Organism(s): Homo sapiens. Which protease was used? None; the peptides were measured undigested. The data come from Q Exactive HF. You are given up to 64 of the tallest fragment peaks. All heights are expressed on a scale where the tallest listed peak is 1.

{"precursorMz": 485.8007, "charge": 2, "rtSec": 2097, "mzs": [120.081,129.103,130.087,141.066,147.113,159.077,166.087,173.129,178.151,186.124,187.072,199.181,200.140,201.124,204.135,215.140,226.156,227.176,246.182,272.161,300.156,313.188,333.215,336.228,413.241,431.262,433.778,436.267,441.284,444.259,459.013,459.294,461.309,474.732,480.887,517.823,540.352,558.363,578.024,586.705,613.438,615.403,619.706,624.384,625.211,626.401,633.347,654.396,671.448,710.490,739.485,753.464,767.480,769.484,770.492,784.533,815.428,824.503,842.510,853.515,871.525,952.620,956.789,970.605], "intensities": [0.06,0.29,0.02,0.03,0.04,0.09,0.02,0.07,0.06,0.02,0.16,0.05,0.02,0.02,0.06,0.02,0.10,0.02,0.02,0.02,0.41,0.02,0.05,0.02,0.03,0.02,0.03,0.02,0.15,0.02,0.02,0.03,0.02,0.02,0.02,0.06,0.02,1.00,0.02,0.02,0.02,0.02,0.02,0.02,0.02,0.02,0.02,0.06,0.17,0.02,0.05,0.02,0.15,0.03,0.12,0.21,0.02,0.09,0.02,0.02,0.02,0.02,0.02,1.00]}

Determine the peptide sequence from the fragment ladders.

The precursor at m/z 485.8007 with charge 2+ has a neutral mass of 969.587 Da.

y ladder (C-terminus first), start = water + proton (19.018):
y2 246.182: +227.164 = tentatively K + V, order unknown
y3 333.215: +87.033 = S
y4 461.309: +128.094 = K
y5 558.363: +97.054 = P
y6 671.448: +113.085 = L/I
y7 784.533: +113.085 = L/I
Last y -> MH+ (whole peptide): 186.06 = tentatively W, or A + D, or E + G, order unknown

b fragments, read from the N-terminus, starting with one proton (1.007):
b 187.072: +186.065 = tentatively W, or A + D, or E + G, order unknown
b 300.156: +113.084 = L/I
b 413.241: +113.085 = L/I
b 853.515: +440.274 = a stretch of undetermined residues
Beyond the last b ion, up to the whole peptide (MH+, less water): 99.07 = V

From b 853.515, y 246.182 and the neutral mass: 128.10 = K

These steps get as far as (186.065 Da)LLPKSKV, leaving the gaps open. I and L are not distinguished.

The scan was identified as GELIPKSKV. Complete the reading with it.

- GE: calculated 186.064, observed 186.065
Peptide mass: 969.586 Da (calculated).

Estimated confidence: almost certain, 99%
Fragment annotation: 159.077 (a2); 187.072 (b2); 199.181 (internal LI-CO); 226.156 (internal PK); 227.176 (internal LI); 246.182 (y2); 272.161 (a3); 300.156 (b3); 313.188 (internal PKS); 333.215 (y3); 336.228 (y6++); 413.241 (b4); 441.284 (internal PKSK); 461.309 (y4); 540.352 (y5-H2O); 558.363 (y5); 671.448 (y6); 784.533 (y7); 853.515 (b8)